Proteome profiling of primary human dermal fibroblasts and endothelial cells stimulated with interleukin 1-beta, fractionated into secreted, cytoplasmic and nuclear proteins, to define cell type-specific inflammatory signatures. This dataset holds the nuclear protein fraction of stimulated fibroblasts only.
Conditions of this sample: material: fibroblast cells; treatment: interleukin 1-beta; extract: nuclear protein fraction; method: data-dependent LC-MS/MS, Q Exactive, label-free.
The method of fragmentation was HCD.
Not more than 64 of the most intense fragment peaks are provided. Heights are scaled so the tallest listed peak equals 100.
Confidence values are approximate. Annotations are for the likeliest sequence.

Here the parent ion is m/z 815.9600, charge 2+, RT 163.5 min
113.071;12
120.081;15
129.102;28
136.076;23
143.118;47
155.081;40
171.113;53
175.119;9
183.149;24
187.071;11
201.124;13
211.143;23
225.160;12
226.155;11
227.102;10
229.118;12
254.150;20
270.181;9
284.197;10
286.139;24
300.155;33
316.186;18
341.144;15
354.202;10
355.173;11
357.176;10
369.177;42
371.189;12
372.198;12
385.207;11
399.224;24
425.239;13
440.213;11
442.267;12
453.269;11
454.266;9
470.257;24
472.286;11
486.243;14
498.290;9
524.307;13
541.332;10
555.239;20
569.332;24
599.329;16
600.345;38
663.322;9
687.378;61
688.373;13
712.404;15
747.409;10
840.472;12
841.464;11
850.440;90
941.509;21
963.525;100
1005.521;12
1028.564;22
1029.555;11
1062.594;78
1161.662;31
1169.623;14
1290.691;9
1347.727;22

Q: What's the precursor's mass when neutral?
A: Take the m/z, subtract 1.00728, multiply what remains by 2, and you get 1629.905 Da.

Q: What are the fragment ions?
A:
y9	963.525
y8	850.440
y10	1062.594
y7	687.378
b2	171.113
a2	143.118
y6	600.345
int(LGE)	300.155
y11	1161.662
b5	470.257
b6	569.332
int(GEV)	286.139
int(VLGE)	399.224
int(PL-CO)	183.149
immonium Y	136.076
int(PL)	211.143
y13	1347.727
y3	316.186
y2-H2O	201.124
int(SGAR)	372.198
a5	442.267
int(EV)	229.118
int(GEVV)	385.207
y4	472.286
int(GE)	187.071
b3	284.197
a6	541.332
int(VLG)	270.181

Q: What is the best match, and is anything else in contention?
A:
1. AVLGEVVLYSGARPLS [99%]